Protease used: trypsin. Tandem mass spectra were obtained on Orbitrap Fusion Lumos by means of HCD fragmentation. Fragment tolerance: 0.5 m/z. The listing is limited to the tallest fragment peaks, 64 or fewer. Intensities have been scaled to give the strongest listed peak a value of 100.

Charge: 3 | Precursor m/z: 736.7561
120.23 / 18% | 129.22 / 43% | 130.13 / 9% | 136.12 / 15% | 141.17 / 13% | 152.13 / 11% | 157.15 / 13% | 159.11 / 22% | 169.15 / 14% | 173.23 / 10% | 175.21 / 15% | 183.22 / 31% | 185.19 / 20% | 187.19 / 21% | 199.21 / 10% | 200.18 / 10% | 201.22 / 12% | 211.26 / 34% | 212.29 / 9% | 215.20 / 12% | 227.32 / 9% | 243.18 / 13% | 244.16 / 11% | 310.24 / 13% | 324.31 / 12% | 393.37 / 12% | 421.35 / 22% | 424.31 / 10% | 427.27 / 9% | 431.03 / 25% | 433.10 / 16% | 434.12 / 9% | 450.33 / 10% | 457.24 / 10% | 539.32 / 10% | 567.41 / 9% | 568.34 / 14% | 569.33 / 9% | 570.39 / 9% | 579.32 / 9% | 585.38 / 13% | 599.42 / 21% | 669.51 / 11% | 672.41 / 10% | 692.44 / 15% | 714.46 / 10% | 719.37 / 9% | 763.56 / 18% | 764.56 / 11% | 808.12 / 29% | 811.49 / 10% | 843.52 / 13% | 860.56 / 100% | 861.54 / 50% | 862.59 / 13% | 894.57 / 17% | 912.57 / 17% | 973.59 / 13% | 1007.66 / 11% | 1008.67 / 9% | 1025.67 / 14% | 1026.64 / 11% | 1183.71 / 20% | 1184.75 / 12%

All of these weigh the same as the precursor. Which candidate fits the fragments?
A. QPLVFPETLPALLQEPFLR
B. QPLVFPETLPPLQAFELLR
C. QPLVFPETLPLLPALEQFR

(C)

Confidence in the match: 0.99
Fragment annotation:
Imm-F 120.23
y1-H2O 157.15
y1 175.21
b4-NH3 421.35
y7(2+) 431.03
y3 450.33
b5-H2O 567.41
y4 579.32
b5 585.38
y5 692.44
b13-H2O(2+) 714.46
y6 763.56
y6 M+1 764.56
b7 811.49
y7-NH3 843.52
y7 860.56
y7 M+1 861.54
b8-H2O 894.57
b8 912.57
y8 973.59
b9-H2O 1007.66
b9-H2O M+1 1008.67
b9 1025.67
b9 M+1 1026.64
y10 1183.71
y10 M+1 1184.75